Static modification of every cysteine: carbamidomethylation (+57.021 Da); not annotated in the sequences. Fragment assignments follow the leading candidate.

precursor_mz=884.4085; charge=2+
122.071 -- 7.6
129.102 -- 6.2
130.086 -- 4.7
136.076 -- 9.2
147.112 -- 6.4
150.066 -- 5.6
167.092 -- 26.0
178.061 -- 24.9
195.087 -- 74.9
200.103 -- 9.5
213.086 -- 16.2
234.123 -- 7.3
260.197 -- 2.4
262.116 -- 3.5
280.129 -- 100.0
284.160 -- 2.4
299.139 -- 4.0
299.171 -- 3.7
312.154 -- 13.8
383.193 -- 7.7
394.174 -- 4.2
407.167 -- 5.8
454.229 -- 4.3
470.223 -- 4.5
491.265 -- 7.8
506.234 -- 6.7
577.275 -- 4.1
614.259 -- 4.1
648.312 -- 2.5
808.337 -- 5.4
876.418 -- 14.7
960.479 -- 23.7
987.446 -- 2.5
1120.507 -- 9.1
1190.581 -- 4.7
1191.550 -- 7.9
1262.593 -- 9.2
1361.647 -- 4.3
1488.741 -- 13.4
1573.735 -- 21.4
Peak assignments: y1 +K at 147.112; y2 +L at 260.197; y4 +CA at 491.265; y9 at 960.479; y10 +C at 1120.507; y11 +A at 1191.550; y12 +A at 1262.593; y13 +V at 1361.647; y15 +PD at 1573.735; b2 +GH at 195.087; b4 +PD at 407.167; b5 +V at 506.234; b6 +A at 577.275; b7 +A at 648.312; b8 +C at 808.337; y1-H2O at 129.102; y1-NH3 at 130.086; a2 at 167.092; internal PD at 213.086; internal PDV at 312.154; internal PDVA at 383.193; internal PDVAA at 454.229; internal PGSLD at 470.223; internal PDVAAC at 614.259
Candidate sequences:
  GHPDVAACPGSLDCALK	99%
Modifications: only the fixed ones | Calculated monoisotopic mass: 1766.8080 Da | Explained intensity: 56% | Cleavages seen: 9 of 16 | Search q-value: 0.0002 | From protein: Neural proliferation differentiation and control protein 1 (NPDC1, Q9NQX5) | Species: Homo sapiens | Peptide ends: one end was not made by the enzyme

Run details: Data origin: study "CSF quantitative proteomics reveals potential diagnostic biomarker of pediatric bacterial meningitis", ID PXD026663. Sample: Homo sapiens. Recorded for this sample: material: cerebrospinal fluid. Peptides were generated by digestion with trypsin. Measurements were performed with Q Exactive as the instrument. Charge deconvolution was applied to those fragments whose charge was readable.